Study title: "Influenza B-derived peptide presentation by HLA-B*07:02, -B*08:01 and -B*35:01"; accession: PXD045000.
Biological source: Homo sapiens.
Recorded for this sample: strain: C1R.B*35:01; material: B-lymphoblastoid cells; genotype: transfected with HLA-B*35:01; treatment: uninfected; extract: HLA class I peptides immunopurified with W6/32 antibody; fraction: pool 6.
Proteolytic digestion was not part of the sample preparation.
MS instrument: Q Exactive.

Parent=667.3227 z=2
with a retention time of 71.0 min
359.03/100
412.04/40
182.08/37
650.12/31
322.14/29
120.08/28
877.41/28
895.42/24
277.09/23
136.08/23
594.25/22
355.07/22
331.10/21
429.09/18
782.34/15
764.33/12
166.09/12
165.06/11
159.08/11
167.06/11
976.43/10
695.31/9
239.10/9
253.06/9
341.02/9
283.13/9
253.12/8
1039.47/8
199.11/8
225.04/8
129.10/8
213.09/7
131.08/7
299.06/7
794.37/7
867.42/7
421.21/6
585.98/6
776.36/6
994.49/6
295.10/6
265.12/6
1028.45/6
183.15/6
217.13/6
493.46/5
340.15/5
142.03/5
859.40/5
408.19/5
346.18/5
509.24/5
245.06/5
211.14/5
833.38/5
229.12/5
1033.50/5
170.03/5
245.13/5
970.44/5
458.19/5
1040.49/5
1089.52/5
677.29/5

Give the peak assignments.
ion	m/z
y1	182.08
y2	283.13
y3	340.15
b2	199.11
b3	346.18
b4	509.24
b6	695.31
b7	782.34
b8	895.42
b9	994.49
y2-H2O	265.12
y3-H2O	322.14
y4-H2O	421.21
y9-H2O	970.44
b6-H2O	677.29
b7-H2O	764.33
b8-H2O	877.41
b10-H2O	1033.50
a8	867.42
int(PFY)	408.19
immonium F	120.08
immonium Y	136.08

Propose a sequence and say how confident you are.
1) TPFYADSLVGTY: firm

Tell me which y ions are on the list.
y1, y2 and y3.

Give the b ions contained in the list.
b2, b3, b4, b6, b7, b8 and b9.

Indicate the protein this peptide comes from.
Rho-associated protein kinase 1 (ROCK1, Q13464), residues 276 to 287 (other genes whose proteins hold it: 1).